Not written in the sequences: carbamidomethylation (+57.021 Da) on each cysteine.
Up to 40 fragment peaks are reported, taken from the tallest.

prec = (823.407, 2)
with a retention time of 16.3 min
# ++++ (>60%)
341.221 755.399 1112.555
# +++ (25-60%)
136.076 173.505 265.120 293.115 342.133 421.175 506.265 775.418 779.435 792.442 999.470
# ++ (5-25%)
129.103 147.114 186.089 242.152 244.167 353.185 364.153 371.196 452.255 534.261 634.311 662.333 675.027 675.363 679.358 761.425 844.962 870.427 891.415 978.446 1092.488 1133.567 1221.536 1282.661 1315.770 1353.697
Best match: YEAGILEDPDTTPPK
Match probability: 0.99
Could also be: nothing close
Modified residues: none
Formula: C73H112N16O27
Monoisotopic mass: 1644.7883 Da
Backbone bonds with an ion: 10 of 14
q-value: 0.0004
Source protein: Argininosuccinate synthase (ARG1, P22768)
Residues: 189-203
Measured neutral mass: 1644.799 Da
Explained peaks: y3 341.221 | y7 755.399 | y10 1112.555 | b2 293.115 | imm(Y) 136.076 | y9 999.470 | a2 265.120 | internal EDP 342.133 | b4 421.175 | a5 506.265 | y1-H2O 129.103 | y8 870.427 | y1 147.114 | internal EAGI 371.196 | y12 1282.661 | internal AGI 242.152 | y13 1353.697 | b5 534.261 | b3 364.153 | b8 891.415 | y2 244.167

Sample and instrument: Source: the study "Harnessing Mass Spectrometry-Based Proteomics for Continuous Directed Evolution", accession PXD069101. Sample species: Saccharomyces cerevisiae. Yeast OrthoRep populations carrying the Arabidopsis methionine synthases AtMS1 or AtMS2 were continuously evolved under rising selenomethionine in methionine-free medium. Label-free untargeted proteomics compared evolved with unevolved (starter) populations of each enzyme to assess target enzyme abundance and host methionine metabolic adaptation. Recorded for this sample: method: nano C18 LC, Orbitrap Fusion DDA, label-free. Proteins were cut into peptides with trypsin. Fragmentation was carried out by HCD.